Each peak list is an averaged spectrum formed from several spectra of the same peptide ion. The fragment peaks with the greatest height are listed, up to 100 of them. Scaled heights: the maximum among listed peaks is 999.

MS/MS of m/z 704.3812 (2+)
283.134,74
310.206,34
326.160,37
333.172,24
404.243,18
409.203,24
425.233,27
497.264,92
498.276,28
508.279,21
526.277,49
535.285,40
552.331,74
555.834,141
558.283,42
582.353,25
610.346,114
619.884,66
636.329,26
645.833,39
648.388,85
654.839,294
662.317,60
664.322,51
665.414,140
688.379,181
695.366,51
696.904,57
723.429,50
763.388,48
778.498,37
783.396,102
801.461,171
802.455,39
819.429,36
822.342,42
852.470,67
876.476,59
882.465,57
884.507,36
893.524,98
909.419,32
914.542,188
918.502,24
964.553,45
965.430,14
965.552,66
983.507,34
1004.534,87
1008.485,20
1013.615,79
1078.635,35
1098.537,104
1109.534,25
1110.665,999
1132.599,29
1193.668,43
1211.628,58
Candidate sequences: {"VPLDTVFTASVMK": 0.99}
Formula: C64H106N14O19S; Theoretical neutral mass: 1406.7479 Da; Bonds covered: 8 of 12; Order not shown by the fragments: A9-K13
Annotation:
mz,ion
310.206,b3
425.233,b4
526.277,b5
535.285,y5
636.329,y6
645.833,y12-H2O^2+
654.839,y12^2+
695.366,precursor-H2O^2+
783.396,y7
882.465,y8
983.507,y9
1098.537,y10
1211.628,y11

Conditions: The sample under study is from Zea mays. Fragmentation was done with CID.